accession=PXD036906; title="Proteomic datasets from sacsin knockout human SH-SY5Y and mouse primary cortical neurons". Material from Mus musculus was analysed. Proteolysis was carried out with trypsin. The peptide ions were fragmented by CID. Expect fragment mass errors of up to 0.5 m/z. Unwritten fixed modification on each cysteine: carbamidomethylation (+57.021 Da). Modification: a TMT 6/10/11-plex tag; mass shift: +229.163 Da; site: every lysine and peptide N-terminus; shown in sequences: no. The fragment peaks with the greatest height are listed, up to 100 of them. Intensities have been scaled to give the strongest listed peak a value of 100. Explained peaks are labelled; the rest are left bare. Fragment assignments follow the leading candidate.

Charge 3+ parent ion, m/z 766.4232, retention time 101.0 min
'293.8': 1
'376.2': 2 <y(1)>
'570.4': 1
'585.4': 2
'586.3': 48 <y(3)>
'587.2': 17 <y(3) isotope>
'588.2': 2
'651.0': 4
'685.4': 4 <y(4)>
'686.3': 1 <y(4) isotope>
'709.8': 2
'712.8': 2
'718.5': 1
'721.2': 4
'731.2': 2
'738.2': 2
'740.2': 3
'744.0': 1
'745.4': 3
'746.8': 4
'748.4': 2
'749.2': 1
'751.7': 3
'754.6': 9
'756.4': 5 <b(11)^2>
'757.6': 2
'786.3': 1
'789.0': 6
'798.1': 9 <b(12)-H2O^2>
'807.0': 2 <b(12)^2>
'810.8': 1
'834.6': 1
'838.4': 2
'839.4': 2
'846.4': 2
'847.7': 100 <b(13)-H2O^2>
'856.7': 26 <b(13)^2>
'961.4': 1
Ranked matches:
1. QEGPFFLDFNSTVPIK - strong, 90%
Elemental formula: C103[13C]8H167N21[15N]2O29
Precursor error: -1.4 ppm
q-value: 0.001
Taxon: Mus musculus
Precursor neutral mass: 2296.248 Da
Stretches of unproven order: Q1-S11, P14-I15